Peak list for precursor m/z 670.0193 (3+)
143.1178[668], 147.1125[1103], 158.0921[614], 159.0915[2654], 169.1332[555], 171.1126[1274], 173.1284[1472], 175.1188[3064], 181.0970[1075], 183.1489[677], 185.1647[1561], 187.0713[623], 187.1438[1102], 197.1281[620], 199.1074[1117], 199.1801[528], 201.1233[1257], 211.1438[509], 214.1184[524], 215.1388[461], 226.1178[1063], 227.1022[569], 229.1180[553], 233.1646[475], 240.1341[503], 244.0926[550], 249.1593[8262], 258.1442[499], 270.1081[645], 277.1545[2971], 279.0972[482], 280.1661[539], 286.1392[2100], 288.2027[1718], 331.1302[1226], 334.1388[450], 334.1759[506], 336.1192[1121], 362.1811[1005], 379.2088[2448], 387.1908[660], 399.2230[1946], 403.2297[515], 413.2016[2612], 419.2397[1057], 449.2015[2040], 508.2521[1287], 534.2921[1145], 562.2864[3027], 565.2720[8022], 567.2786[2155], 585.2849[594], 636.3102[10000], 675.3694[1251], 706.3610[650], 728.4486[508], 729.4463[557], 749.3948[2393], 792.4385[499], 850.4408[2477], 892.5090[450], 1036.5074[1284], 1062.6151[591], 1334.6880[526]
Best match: IYDGIIPTVDATIAGEFGR
Confidence: 99%
Modified residues: none
Matched intensity: 75%
Bonds covered: 12 of 18
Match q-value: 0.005
Residues the ladder does not order: I1-Y2, D3-G4, P7-V9, D10-A11, F17-G18
Fragment assignments:
* 143.1178 = int(GI-CO)
* 158.0921 = y1-NH3
* 171.1126 = int(GI)
* 173.1284 = int(TV-CO)
* 175.1188 = y1
* 181.0970 = int(PT-H2O)
* 183.1489 = int(IP-CO)
* 187.0713 = int(DA)
* 187.1438 = int(TI-CO)
* 197.1281 = int(TI-H2O)
* 199.1074 = int(PT)
* 201.1233 = int(TV)
* 211.1438 = int(IP)
* 215.1388 = int(TI)
* 249.1593 = a2
* 277.1545 = b2
* 279.0972 = int(YD)
* 286.1392 = int(DGI)
* 334.1388 = int(GEF)
* 336.1192 = int(YDG)
* 362.1811 = y3-NH3
* 379.2088 = y3
* 399.2230 = int(DGII)
* 413.2016 = int(PTVD)
* 449.2015 = b4
* 508.2521 = y4
* 534.2921 = a5
* 562.2864 = b5
* 565.2720 = y5
* 585.2849 = int(PTVDAT)
* 636.3102 = y6
* 675.3694 = b6
* 749.3948 = y7
* 850.4408 = y8
* 1036.5074 = y10

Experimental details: Digestion: trypsin. Instrument: Q Exactive (fragmentation by HCD).